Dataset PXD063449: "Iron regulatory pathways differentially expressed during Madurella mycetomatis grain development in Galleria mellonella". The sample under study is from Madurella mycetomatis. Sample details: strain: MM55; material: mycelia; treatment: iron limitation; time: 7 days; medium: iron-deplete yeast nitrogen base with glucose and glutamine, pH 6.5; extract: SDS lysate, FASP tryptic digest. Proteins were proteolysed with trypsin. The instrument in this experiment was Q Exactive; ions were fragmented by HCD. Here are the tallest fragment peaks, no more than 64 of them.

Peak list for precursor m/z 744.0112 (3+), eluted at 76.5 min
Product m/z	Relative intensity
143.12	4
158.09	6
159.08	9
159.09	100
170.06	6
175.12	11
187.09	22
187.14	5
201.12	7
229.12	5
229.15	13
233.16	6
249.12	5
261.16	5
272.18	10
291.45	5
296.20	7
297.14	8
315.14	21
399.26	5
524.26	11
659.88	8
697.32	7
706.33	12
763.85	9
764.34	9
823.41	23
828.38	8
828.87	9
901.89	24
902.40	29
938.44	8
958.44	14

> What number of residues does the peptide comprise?
Residues: 19.

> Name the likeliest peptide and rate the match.
GAWIFEDESTRDGLEAFMR 99%

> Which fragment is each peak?
158.09 -> y(1)-NH3+; 159.09 -> imm(W); 175.12 -> y(1)+; 233.16 -> IF-CO internal; 261.16 -> IF internal; 297.14 -> b(3)-H2O+; 315.14 -> b(3)+; 524.26 -> y(4)+; 697.32 -> y(12)-H2O++; 706.33 -> y(12)++; 763.85 -> y(13)++; 823.41 -> y(7)+; 828.38 -> y(14)++; 901.89 -> y(15)++; 902.40 -> y(15)++ 13C; 938.44 -> y(8)+; 958.44 -> y(16)++

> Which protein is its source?
Aminopeptidase (MMYC01_204192, A0A175W353), residues 628 to 646.

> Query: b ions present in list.
b3.